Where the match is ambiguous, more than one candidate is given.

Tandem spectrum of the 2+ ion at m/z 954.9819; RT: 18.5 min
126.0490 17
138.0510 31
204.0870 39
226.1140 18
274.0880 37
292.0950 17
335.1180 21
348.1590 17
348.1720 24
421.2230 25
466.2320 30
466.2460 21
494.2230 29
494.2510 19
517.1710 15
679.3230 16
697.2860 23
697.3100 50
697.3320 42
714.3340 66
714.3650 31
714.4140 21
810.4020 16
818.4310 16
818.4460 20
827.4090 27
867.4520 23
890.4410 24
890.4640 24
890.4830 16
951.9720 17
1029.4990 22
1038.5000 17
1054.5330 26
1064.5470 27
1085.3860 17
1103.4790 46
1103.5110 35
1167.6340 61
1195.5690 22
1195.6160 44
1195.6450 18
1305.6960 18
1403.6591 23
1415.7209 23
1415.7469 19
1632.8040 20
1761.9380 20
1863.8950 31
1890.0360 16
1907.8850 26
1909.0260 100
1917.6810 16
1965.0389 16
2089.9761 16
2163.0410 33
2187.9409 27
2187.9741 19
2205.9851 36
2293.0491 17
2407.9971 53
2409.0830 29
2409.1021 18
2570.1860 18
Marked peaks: 714.33: y6; 827.41: y7; 1415.72: y12; 494.22: b4; 818.43: b7; 1195.62: b10; 1632.80: b14; 1761.94: b15; 697.31: y6-NH3; 810.40: y7-NH3; 890.46: y15-H2O²⁺; 348.17: b3-NH3; 1064.55: b9-H2O; 466.25: a4
Best candidate: (pyro)-QPREPQVYTLPPSREE, probability 0.90
Mods: cyclisation to pyroglutamate on the N-terminus | Monoisotopic mass: 1907.9377 Da | Precursor error: +6.0 ppm | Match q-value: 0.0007 | Neutral mass: 1907.949 Da

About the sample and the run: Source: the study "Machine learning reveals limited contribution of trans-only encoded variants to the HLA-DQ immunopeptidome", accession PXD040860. Origin (species): Homo sapiens. Recorded for this sample: run type: fraction series; strain: IHW09031; material: HLA-homozygous B lymphoblastoid cells; medium: RPMI with 15% fetal bovine serum and sodium pyruvate; extract: HLA-DQ-bound peptides (SPVL3 antibody affinity eluate); fraction: RP-HPLC fraction 19. Peptides analyzed as is, no protease digest. Spectra from TripleTOF 5600.